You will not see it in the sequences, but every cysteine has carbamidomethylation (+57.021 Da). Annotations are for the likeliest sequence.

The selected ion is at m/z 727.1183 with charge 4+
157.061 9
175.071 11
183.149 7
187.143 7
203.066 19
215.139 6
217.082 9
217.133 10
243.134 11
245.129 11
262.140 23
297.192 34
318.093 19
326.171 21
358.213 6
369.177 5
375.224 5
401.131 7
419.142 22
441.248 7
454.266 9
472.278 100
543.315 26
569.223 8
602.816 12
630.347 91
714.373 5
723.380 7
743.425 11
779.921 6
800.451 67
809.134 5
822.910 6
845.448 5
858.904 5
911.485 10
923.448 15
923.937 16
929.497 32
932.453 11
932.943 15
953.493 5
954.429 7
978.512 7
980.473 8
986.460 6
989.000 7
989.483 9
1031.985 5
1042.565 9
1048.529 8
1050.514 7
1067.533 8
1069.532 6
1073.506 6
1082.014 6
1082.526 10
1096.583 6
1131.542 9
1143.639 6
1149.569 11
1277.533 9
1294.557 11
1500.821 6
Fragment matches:
262.140: y2
375.224: y3
472.278: y4
543.315: y5
630.347: y6
743.425: y7
800.451: y8
929.497: y9
1042.565: y10
1143.639: y11
1500.821: y14
203.066: b2
318.093: b3
419.142: b4
1277.533: b13
932.453: b18²⁺
989.000: b19²⁺
1082.014: b21²⁺
454.266: y4-H2O
911.485: y9-H2O
401.131: b4-H2O
569.223: b6-H2O
923.448: b18-H2O²⁺
923.937: b18-NH3²⁺
980.473: b19-NH3²⁺
1073.506: b21-NH3²⁺
175.071: a2
187.143: internal LT-CO
215.139: internal LT
217.082: internal DT
217.133: internal PF-CO
243.134: internal LE
245.129: internal PF
297.192: internal PAK
326.171: internal PLD
358.213: internal PFL
Suggested sequence: SDDTPAKPSSSGM(+15.99)KPFLTLEGISAPLDK
Confidence in the match: very high
Alternative assignments: nothing close
Mods: oxidation on M13 | Monoisotopic mass: 2904.4427 Da | Precursor error: +0.5 ppm | Intensity explained: 76% | Cleavages seen: 15 of 27 | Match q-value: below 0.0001 | Source protein: 3-isopropylmalate dehydratase (LEU1, P07264) | Location: 533-560 | Residues the ladder does not order: S1-D2, P5-M13, P15-L17, D27-K28

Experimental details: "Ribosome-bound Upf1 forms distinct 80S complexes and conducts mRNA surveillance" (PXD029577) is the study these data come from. The biological material was derived from Saccharomyces cerevisiae. Sample details: method: Orbitrap Fusion Lumos, C-terminal FLAG tag dataset. Enzyme: trypsin.